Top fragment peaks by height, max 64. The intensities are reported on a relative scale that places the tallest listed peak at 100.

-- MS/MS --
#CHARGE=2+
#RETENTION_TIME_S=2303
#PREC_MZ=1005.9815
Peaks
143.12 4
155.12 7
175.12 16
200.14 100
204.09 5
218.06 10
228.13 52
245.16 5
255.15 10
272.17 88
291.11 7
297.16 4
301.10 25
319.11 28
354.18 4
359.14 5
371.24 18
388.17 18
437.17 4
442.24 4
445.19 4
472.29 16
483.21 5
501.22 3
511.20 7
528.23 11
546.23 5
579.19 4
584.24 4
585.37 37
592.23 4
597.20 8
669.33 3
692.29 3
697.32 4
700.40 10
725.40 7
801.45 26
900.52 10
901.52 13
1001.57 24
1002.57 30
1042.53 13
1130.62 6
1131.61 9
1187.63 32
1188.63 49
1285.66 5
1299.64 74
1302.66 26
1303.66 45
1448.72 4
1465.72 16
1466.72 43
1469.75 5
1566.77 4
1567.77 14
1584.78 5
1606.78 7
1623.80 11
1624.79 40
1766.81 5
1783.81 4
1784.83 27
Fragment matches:
mz,ion
175.12,y1
272.17,y2
371.24,y3
472.29,y4
585.37,y5
700.40,y6
801.45,y7
900.52,y8
1001.57,y9
1130.62,y10
1187.63,y11
1302.66,y12
1465.72,y13
1566.77,y14
1623.80,y15
1783.81,y16
228.13,b2
388.17,b3
445.19,b4
546.23,b5
255.15,y2-NH3
1606.78,y15-NH3
1766.81,y16-NH3
528.23,b5-H2O
200.14,a2
218.06,internal C[+57.0215]G
301.10,internal C[+57.0215]GT-H2O
319.11,internal C[+57.0215]GT
437.17,internal GTYD
Match: [+57.0215]-GLC[+57.0215]GTYDGETVTDLTVPR (moderate)

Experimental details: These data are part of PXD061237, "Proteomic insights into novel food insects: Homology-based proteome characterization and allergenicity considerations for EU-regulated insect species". Six edible insect species were profiled by nanoflow LC-MS/MS to build homology-based protein databases and detect allergens. The design compares species rather than treatments. Conditions of this sample: material: dried whole insect powder. The digest was prepared with trypsin. Data were collected on Q Exactive HF.